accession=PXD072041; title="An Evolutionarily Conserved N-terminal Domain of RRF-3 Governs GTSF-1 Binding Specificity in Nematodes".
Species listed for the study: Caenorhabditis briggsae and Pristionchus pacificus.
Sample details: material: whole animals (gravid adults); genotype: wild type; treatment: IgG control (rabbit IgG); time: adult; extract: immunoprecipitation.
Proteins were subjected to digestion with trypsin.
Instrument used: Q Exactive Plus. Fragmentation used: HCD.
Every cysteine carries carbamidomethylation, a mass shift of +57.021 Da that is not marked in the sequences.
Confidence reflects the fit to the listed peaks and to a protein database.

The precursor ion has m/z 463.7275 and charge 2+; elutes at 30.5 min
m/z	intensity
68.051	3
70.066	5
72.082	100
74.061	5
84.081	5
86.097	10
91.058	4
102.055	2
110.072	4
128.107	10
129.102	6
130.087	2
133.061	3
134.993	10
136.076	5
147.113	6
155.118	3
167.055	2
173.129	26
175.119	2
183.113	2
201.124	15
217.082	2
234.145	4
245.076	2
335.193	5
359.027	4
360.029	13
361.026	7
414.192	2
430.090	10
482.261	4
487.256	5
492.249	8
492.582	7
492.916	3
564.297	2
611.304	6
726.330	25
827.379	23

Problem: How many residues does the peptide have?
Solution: It has 8 residues.

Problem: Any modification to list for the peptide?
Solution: Negative.

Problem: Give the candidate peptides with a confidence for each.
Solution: VTDEFTSK, probability 99%

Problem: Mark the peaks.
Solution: imm(V) (72.082), a(2) (173.129), y(6) (726.330), y(7) (827.379), b(2) (201.124), y(1)-H2O (129.102), y(1) (147.113), y(5) (611.304), y(3) (335.193), imm(K-NH3) (84.081), imm(T) (74.061), y(2) (234.145), y(4) (482.261), imm(E) (102.055), y(1)-NH3 (130.087), DE internal (245.076), b(2)-H2O (183.113), y(7)²⁺ (414.192), TD internal (217.082)